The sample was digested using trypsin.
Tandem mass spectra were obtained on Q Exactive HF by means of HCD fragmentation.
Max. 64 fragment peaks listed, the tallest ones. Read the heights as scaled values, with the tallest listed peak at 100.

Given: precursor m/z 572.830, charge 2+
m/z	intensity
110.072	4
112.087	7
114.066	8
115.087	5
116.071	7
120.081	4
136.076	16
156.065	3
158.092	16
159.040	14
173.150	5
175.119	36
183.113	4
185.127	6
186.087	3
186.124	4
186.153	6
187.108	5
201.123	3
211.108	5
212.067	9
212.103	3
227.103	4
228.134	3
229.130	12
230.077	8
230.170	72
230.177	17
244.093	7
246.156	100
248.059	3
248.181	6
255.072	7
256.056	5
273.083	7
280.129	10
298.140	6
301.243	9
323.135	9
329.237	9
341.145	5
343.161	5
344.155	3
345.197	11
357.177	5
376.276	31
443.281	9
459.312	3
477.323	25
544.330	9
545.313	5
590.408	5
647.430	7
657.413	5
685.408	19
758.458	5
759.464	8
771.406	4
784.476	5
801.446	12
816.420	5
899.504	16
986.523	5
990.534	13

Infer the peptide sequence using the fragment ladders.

The neutral mass is 1143.645 Da for the 2+ precursor at m/z 572.830.

Starting from water plus a proton (19.018), the y series reads from the C-terminus:
y1 175.119: +156.101 = R
y2 246.156: +71.037 = A
y? 816.420: +570.264 = a gap (residues unknown)
Last y ion to whole peptide (MH+): 328.23 = V with the terminal +229.16

The b series goes from the N-terminus, and its starting value is a proton (1.007):
b1 329.237: +328.230 = V with the terminal +229.16
b2 443.281: +114.044 = N
b4 685.408: +242.127 = possibly E + L/I
b5 784.476: +99.068 = V
b6 899.504: +115.028 = D
From the final b ion to the full peptide (MH+, water subtracted): 227.14 = possibly A + R, or L/I + N, or Q + V

These singly charged ions give only part of the sequence: [+229.1629]-VN<242.127>VDAR.

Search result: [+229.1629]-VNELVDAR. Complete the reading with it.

242.127 = EL (calculated 242.127)
Its calculated mass is 1143.645 Da, and the precursor gives 1143.645.

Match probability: 99%
Labelled peaks: 246.156 -> y2 | 230.170 -> whole tag | 175.119 -> y1 | 685.408 -> b4 | 158.092 -> y1-NH3 | 899.504 -> b6 | 229.130 -> y2-NH3 | 544.330 -> a3 | 443.281 -> b2 | 301.243 -> a1 | 329.237 -> b1 | 112.087 -> imm R-NH3 | 784.476 -> b5 | 657.413 -> a4 | 816.420 -> y7 | 357.177 -> int NEL | 344.155 -> y3-NH3